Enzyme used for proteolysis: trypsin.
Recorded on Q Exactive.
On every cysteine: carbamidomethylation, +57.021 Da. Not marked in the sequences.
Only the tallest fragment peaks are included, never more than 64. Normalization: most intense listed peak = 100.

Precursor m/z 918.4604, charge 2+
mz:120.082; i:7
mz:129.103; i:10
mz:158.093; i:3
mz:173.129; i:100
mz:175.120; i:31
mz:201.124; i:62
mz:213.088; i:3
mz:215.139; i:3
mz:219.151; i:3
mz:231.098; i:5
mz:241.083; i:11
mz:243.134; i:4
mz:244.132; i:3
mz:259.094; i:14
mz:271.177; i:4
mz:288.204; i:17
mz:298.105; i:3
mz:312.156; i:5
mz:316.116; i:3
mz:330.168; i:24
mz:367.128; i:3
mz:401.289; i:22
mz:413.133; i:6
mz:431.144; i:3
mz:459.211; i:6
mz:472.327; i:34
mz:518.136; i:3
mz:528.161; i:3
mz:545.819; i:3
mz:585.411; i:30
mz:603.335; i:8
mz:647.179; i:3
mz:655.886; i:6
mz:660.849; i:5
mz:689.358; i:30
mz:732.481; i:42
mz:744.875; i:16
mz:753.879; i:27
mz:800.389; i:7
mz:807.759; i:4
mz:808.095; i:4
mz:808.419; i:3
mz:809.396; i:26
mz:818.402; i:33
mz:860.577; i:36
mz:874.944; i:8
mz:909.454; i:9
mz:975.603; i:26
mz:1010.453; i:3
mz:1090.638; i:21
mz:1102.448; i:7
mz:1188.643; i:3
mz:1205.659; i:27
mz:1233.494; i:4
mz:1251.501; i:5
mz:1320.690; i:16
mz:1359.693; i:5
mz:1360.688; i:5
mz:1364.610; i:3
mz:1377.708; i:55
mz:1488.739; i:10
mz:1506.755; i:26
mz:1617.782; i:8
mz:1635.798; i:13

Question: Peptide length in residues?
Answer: Residue count: 16.

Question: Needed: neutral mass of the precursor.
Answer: 1834.906 Da, which is the difference m/z − 1.00728 multiplied by 2.

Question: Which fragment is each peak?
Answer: 175.120: y1 +R, 288.204: y2 +L, 401.289: y3 +L, 472.327: y4 +A, 585.411: y5 +L, 732.481: y6 +F, 860.577: y7 +K, 975.603: y8 +D, 1090.638: y9 +D, 545.819: y9(2+), 1205.659: y10 +D, 603.335: y10(2+), 1320.690: y11 +D, 660.849: y11(2+), 1377.708: y12 +G, 689.358: y12(2+), 1506.755: y13 +E, 753.879: y13(2+), 1635.798: y14 +E, 818.402: y14(2+), 874.944: y15(2+) +L, 201.124: b2 +SL, 330.168: b3 +E, 459.211: b4 +E, 1251.501: b11, 158.093: y1-NH3, 271.177: y2-NH3, 1188.643: y10-NH3, 1359.693: y12-H2O, 1360.688: y12-NH3, 1488.739: y13-H2O, 744.875: y13-H2O(2+), 1617.782: y14-H2O, 809.396: y14-H2O(2+), 312.156: b3-H2O, 1233.494: b11-H2O, 173.129: a2, 909.454: precursor-H2O(2+), 215.139: int. LE-CO, 231.098: int. EE-CO, 241.083: int. EE-H2O, 243.134: int. LE, 244.132: int. DK, 259.094: int. EE, 298.105: int. EEG-H2O, 316.116: int. EEG, 431.144: int. EEGD, 120.082: F immonium

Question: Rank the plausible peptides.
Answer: SLEEGDDDDKFLALLR
Match probability: 99%

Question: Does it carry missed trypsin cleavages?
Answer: 1 (after K10).

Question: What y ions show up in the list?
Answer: y1, y2, y3, y4, y5, y6, y7, y8, y9, y10, y11, y12, y13, y14 and y15.

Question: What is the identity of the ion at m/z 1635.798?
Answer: The m/z 1635.798 peak is y14, meaning the last 14 residues (EEGDDDDKFLALLR), charge 1+.

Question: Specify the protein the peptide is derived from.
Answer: Annexin D1 (ANN1, Q9SYT0), residues 219 to 234; the same sequence is also encoded elsewhere (other genes: 1).